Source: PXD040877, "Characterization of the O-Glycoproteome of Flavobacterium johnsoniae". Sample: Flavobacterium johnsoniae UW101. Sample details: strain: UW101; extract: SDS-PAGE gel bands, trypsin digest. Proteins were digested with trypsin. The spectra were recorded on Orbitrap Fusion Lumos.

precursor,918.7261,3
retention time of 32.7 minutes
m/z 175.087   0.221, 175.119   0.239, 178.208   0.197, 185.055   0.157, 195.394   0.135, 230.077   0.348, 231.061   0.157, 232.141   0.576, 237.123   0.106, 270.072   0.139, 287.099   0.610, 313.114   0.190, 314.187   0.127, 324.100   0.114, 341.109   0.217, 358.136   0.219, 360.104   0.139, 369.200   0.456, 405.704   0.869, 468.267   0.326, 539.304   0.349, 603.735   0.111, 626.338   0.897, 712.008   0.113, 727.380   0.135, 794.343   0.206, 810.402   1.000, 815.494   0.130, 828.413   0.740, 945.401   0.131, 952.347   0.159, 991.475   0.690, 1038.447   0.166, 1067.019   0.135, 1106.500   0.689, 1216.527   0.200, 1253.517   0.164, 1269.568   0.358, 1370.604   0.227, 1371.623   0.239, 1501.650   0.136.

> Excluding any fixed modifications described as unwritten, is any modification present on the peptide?
Yes: oxidation on W9 and oxidation on W18.

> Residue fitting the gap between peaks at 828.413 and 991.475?
Spacing 163.062 -> tyrosine (Y), residue mass 163.063.

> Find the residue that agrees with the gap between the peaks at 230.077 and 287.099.
The spacing comes out at 57.022. That corresponds to glycine (G), residue mass 57.021.

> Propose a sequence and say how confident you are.
DNGALDAHW(+15.99)GAEMTYDYW(+15.99)SAVHGR
Confidence: high

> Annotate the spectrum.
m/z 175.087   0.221 [n/a], 175.119   0.239 [y1], 178.208   0.197 [n/a], 185.055   0.157 [n/a], 195.394   0.135 [n/a], 230.077   0.348 [b2], 231.061   0.157 [n/a], 232.141   0.576 [y2], 237.123   0.106 [n/a], 270.072   0.139 [b3-NH3], 287.099   0.610 [b3], 313.114   0.190 [n/a], 314.187   0.127 [n/a], 324.100   0.114 [n/a], 341.109   0.217 [b4-NH3], 358.136   0.219 [b4], 360.104   0.139 [n/a], 369.200   0.456 [y3], 405.704   0.869 [y7-H2O++], 468.267   0.326 [y4], 539.304   0.349 [y5], 603.735   0.111 [n/a], 626.338   0.897 [y6], 712.008   0.113 [n/a], 727.380   0.135 [n/a], 794.343   0.206 [b8], 810.402   1.000 [y7-H2O], 815.494   0.130 [n/a], 828.413   0.740 [y7], 945.401   0.131 [n/a], 952.347   0.159 [n/a], 991.475   0.690 [y8], 1038.447   0.166 [n/a], 1067.019   0.135 [n/a], 1106.500   0.689 [y9], 1216.527   0.200 [n/a], 1253.517   0.164 [b12], 1269.568   0.358 [y10], 1370.604   0.227 [y11], 1371.623   0.239 [n/a], 1501.650   0.136 [y12].

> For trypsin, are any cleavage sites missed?
None were missed.

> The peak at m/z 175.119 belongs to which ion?
For m/z 175.119, the assignment is y1: the last residue (R), charge 1+.